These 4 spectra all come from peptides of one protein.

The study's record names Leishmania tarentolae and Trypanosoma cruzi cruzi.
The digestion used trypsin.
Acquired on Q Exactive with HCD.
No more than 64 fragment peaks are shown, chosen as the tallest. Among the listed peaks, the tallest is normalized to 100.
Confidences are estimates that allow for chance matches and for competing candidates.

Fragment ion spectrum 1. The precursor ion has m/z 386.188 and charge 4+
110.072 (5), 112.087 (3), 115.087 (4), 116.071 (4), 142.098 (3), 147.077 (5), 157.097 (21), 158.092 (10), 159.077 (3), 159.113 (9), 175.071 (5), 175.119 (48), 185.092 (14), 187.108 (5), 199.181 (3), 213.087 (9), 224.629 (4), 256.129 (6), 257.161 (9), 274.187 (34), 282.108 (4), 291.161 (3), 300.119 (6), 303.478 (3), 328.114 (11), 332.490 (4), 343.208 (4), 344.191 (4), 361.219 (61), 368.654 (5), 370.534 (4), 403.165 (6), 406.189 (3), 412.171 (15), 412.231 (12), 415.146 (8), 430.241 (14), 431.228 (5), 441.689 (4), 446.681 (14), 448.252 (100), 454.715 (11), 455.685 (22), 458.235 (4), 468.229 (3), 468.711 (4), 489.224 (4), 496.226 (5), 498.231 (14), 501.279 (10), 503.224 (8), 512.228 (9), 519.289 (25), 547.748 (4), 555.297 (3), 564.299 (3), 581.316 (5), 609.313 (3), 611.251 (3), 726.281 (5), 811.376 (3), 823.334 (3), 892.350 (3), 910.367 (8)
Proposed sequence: SPDDHRDSLASSVR
Reliability: firm
Assigned peaks: 110.072 imm H, 112.087 imm R-NH3, 147.077 internal SS-CO, 157.097 a2+, 158.092 y1-NH3+, 159.077 internal AS, 159.113 internal SV-CO, 175.071 internal SS, 175.119 y1+, 185.092 b2+, 187.108 internal SV, 213.087 internal PD, 224.629 y4++, 257.161 y2-NH3+, 274.187 y2+, 282.108 b3-H2O+, 300.119 b3+, 328.114 internal PDD, 343.208 y3-H2O+, 344.191 y3-NH3+, 361.219 y3+, 403.165 b7-H2O++, 412.171 b7++, 415.146 b4+, 430.241 y4-H2O+, 431.228 y4-NH3+, 446.681 b8-H2O++, 448.252 y4+, 455.685 b8++, 496.226 internal HRDS, 501.279 y5-H2O+, 503.224 b9-H2O++, 512.228 b9++, 519.289 y5+, 547.748 b10++, 555.297 y10-H2O++, 564.299 y10++, 823.334 b7+, 892.350 b8-H2O+, 910.367 b8+

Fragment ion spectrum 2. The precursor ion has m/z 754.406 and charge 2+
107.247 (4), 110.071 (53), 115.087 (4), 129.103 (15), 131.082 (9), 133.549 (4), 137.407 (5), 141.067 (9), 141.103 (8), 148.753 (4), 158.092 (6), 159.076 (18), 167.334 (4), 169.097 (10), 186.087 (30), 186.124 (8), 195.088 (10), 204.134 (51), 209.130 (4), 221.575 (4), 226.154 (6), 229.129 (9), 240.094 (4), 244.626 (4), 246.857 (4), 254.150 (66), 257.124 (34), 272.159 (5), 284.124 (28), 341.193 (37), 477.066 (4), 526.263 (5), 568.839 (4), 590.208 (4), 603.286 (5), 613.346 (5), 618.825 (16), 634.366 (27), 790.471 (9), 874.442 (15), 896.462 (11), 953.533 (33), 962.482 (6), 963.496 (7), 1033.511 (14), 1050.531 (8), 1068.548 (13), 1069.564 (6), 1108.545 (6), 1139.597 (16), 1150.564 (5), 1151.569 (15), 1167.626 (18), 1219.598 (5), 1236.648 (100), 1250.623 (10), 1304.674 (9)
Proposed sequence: GTLPADYRPPVHGK
Reliability: firm
Assigned peaks: 110.071 imm H, 129.103 y1-H2O+, 131.082 a2+, 141.067 b2-H2O+, 141.103 internal PA-CO, 159.076 b2+, 169.097 internal PA, 186.124 y2-H2O+, 195.088 internal HG, 204.134 y2+, 254.150 b3-H2O+, 272.159 b3+, 284.124 internal PAD, 341.193 y3+, 526.263 b10-NH3++, 603.286 internal PADYR, 618.825 y11++, 634.366 y6+, 790.471 y7+, 874.442 b8+, 953.533 y8+, 1050.531 b10-H2O+, 1068.548 b10+, 1139.597 y10+, 1167.626 b11+, 1236.648 y11+, 1304.674 b12+

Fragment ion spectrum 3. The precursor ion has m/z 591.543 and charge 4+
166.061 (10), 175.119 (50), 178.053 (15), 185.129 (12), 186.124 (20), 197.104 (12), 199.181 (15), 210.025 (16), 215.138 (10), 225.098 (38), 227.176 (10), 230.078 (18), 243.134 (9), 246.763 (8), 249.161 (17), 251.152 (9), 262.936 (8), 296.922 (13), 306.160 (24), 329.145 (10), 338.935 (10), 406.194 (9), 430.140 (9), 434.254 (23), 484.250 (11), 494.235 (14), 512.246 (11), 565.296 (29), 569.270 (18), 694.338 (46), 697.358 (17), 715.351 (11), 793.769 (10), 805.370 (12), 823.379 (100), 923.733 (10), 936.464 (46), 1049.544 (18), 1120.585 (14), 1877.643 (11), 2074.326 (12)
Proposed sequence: HSSSLGKVNDSMALIEEMKMR
Reliability: firm
Assigned peaks: 175.119 y1+, 185.129 internal AL, 186.124 internal GK, 197.104 a2+, 199.181 internal LI-CO, 215.138 internal IE-CO, 225.098 b2+, 227.176 internal LI, 230.078 internal ND, 243.134 internal IE, 306.160 y2+, 329.145 internal VND, 434.254 y3+, 484.250 a5+, 494.235 b5-H2O+, 512.246 b5+, 565.296 y4+, 569.270 b6+, 694.338 y5+, 697.358 b7+, 805.370 y6-H2O+, 823.379 y6+, 936.464 y7+, 1049.544 y8+, 1120.585 y9+

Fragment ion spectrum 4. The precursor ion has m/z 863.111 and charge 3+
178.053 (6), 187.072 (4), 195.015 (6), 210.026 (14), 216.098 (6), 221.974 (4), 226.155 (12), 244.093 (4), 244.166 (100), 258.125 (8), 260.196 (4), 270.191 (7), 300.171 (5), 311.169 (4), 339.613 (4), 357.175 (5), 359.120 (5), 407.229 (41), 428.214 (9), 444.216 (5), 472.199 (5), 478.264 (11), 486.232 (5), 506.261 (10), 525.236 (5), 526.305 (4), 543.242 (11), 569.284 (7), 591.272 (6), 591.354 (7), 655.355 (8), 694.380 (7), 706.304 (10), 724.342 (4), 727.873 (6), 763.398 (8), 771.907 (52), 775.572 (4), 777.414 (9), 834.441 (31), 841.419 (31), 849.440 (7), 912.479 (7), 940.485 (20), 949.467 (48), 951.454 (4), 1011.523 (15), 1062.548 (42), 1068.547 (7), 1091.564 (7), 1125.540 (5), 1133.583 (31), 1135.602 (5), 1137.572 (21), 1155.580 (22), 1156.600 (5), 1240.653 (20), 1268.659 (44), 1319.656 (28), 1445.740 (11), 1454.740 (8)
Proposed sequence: IRQQEGEVAGSLWALDGGELAYPK
Reliability: firm
Assigned peaks: 187.072 internal EG, 216.098 internal AGS, 226.155 y2-H2O+, 244.093 internal GGE, 244.166 y2+, 258.125 internal WA, 270.191 b2+, 300.171 internal LW, 357.175 internal GEVA, 359.120 internal DGGE, 407.229 y3+, 478.264 y4+, 486.232 internal WALD, 506.261 b9++, 526.305 b4+, 569.284 b11-H2O++, 591.354 y5+, 655.355 b5+, 727.873 b13++, 763.398 b14++, 777.414 y7+, 834.441 y8+, 841.419 b7+, 940.485 b8+, 949.467 y9+, 1011.523 b9+, 1062.548 y10+, 1068.547 b10+, 1133.583 y11+, 1137.572 b11-H2O+, 1155.580 b11+, 1268.659 b12+, 1319.656 y12+, 1454.740 b13+

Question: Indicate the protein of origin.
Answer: Pentacotripeptide-repeat region of PRORP domain-containing protein (LtaPh_2017200, A0A640KET7, Leishmania tarentolae).

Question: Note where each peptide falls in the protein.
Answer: GTLPADYRPPVHGK (46-59), HSSSLGKVNDSMALIEEMKMR (248-268), IRQQEGEVAGSLWALDGGELAYPK (745-768), SPDDHRDSLASSVR (958-971).

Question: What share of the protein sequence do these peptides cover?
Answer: 73 of 1018 amino acid residues (7%).